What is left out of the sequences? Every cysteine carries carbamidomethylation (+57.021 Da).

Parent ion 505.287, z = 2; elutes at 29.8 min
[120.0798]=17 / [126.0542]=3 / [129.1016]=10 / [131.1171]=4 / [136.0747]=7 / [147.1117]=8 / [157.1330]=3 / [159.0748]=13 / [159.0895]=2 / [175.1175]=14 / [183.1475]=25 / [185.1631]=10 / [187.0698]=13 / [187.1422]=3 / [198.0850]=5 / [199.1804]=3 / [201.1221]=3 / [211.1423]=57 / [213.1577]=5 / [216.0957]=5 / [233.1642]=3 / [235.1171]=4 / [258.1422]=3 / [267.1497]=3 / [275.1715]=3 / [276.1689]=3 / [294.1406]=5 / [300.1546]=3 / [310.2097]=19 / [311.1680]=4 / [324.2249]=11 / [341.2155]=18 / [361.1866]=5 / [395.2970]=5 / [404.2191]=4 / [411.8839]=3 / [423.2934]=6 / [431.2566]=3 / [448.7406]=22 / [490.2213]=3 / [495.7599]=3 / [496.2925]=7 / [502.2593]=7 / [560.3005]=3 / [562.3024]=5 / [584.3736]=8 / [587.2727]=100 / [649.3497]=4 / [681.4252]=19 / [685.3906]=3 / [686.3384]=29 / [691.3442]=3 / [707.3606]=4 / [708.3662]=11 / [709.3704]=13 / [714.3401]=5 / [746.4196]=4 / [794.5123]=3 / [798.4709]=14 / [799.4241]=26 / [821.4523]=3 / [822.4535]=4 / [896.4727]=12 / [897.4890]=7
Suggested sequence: IPLVPEADR, high
Molecular formula: C45H76N12O14
Calculated monoisotopic mass: 1008.5604 Da
Matched intensity: 59%
Backbone bonds with an ion: 6 of 8
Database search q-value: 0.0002
Peak annotations:
[120.0798]=17 [unknown] / [126.0542]=3 [unknown] / [129.1016]=10 [unknown] / [131.1171]=4 [unknown] / [136.0747]=7 [unknown] / [147.1117]=8 [unknown] / [157.1330]=3 [unknown] / [159.0748]=13 [AD-28 internal] / [159.0895]=2 [unknown] / [175.1175]=14 [y1] / [183.1475]=25 [a2] / [185.1631]=10 [LV-28 internal] / [187.0698]=13 [AD internal] / [187.1422]=3 [unknown] / [198.0850]=5 [unknown] / [199.1804]=3 [unknown] / [201.1221]=3 [unknown] / [211.1423]=57 [b2] / [213.1577]=5 [LV internal] / [216.0957]=5 [unknown] / [233.1642]=3 [unknown] / [235.1171]=4 [unknown] / [258.1422]=3 [unknown] / [267.1497]=3 [unknown] / [275.1715]=3 [unknown] / [276.1689]=3 [unknown] / [294.1406]=5 [y5^2] / [300.1546]=3 [unknown] / [310.2097]=19 [PLV internal] / [311.1680]=4 [unknown] / [324.2249]=11 [b3] / [341.2155]=18 [unknown] / [361.1866]=5 [unknown] / [395.2970]=5 [a4] / [404.2191]=4 [unknown] / [411.8839]=3 [unknown] / [423.2934]=6 [b4] / [431.2566]=3 [unknown] / [448.7406]=22 [y8^2] / [490.2213]=3 [y4] / [495.7599]=3 [unknown] / [496.2925]=7 [unknown] / [502.2593]=7 [unknown] / [560.3005]=3 [unknown] / [562.3024]=5 [unknown] / [584.3736]=8 [unknown] / [587.2727]=100 [y5] / [649.3497]=4 [unknown] / [681.4252]=19 [unknown] / [685.3906]=3 [unknown] / [686.3384]=29 [y6] / [691.3442]=3 [unknown] / [707.3606]=4 [unknown] / [708.3662]=11 [unknown] / [709.3704]=13 [unknown] / [714.3401]=5 [unknown] / [746.4196]=4 [unknown] / [794.5123]=3 [unknown] / [798.4709]=14 [unknown] / [799.4241]=26 [y7] / [821.4523]=3 [unknown] / [822.4535]=4 [unknown] / [896.4727]=12 [y8] / [897.4890]=7 [unknown]

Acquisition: Digest: trypsin. Mass spectrometer Orbitrap Exploris 480, fragmentation HCD.